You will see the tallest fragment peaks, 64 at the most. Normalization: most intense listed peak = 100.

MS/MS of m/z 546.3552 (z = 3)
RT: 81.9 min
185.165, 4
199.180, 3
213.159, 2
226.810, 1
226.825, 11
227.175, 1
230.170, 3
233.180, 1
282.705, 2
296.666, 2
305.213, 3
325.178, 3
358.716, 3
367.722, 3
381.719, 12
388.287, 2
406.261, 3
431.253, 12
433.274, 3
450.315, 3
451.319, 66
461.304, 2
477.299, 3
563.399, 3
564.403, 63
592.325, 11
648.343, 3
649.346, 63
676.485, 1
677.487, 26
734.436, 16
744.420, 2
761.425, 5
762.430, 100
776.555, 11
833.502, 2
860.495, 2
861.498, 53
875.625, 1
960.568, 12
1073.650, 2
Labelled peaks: 762.430 = b5, 451.319 = y1, 564.403 = y2, 649.346 = b4, 861.498 = b6, 677.487 = y3, 734.436 = a5, 960.568 = b7, 776.555 = y4, 592.325 = b3, 185.165 = int IV-CO, 406.261 = b1, 305.213 = tag ion, 199.180 = int LI-CO, 477.299 = b2, 213.159 = int IV, 1073.650 = b8, 833.502 = a6, 282.705 = y2²⁺, 744.420 = b5-H2O, 875.625 = y5, 227.175 = int LI
Likeliest peptide: [TMTpro]-TAN[Deamidated]GIVVLIK[TMTpro]
Conf.: 0.99
Alternatives: n/a
Modified residues: a TMTpro tag on the N-terminus, deamidation on N3 and a TMTpro tag on K10
Theoretical neutral mass: 1636.0420 Da
Precursor error: +1.1 ppm
Explained intensity: 85%
Taxon: Bdellovibrio bacteriovorus
Measured neutral mass: 1636.044 Da

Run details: The sample was digested using trypsin. The instrument in this experiment was Orbitrap Fusion Lumos.